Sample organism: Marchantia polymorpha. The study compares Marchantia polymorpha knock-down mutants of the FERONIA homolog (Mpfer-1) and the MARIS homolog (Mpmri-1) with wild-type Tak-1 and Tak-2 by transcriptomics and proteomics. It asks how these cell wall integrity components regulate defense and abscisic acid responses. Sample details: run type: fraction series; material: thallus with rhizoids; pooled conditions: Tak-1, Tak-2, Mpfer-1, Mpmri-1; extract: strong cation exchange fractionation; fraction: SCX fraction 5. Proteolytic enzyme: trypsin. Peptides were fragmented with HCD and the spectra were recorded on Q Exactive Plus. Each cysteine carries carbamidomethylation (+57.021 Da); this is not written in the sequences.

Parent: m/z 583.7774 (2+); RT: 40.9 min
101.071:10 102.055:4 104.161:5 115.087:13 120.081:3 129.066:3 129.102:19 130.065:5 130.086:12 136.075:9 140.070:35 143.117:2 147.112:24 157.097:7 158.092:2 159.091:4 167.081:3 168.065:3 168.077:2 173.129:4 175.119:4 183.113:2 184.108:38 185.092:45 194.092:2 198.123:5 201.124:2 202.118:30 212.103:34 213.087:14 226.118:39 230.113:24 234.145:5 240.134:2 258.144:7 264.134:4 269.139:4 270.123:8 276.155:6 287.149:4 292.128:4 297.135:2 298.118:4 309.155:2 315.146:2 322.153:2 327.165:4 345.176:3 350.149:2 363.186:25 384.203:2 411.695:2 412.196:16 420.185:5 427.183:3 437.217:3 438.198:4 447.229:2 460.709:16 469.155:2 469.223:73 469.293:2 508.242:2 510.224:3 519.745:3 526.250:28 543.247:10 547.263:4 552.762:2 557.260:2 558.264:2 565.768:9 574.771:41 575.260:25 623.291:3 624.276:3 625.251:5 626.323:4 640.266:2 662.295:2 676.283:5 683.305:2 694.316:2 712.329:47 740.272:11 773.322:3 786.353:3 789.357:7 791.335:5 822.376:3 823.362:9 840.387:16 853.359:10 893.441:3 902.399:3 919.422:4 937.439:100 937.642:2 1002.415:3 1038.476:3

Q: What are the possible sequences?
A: QTPQWYSEK (99%)

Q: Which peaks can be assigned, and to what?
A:
y7	937.439
y7^2	469.223
y5	712.329
precursor-H2O^2	574.771
int PQ	226.118
b2-H2O	212.103
a2	202.118
y4	526.250
precursor-NH3^2	575.260
y3	363.186
b2	230.113
y1	147.112
y1-H2O	129.102
y6	840.387
y7-NH3^2	460.709
int PQW	412.196
b2-NH3	213.087
y1-NH3	130.086
a1	101.071
Imm-Y	136.075
y6-NH3	823.362
y2-H2O	258.144
y2	276.155
int PQ-CO	198.123
int PQWYSE	791.335
int QW-CO	287.149
Imm-E	102.055
b3	327.165
y7-H2O	919.422
Imm-W	159.091
b4-NH3	438.198
b5-H2O	623.291
b5-NH3	624.276
b6-H2O	786.353
y8^2	519.745
y6-H2O	822.376
y3-H2O	345.176
b4-H2O	437.217
y5-H2O	694.316
y4-H2O	508.242
b3-H2O	309.155
int WY-CO	322.153
int WY	350.149
int PQWYS	662.295
int QW	315.146
y6-H2O^2	411.695

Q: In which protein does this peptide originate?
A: monodehydroascorbate reductase (NADH) (AXG93_773s1090, A0A176W9S5), residues 77 to 85 (shared; other genes: 1).

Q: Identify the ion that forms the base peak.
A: m/z 937.439 = y7; the last 7 residues (PQWYSEK), charge 1+.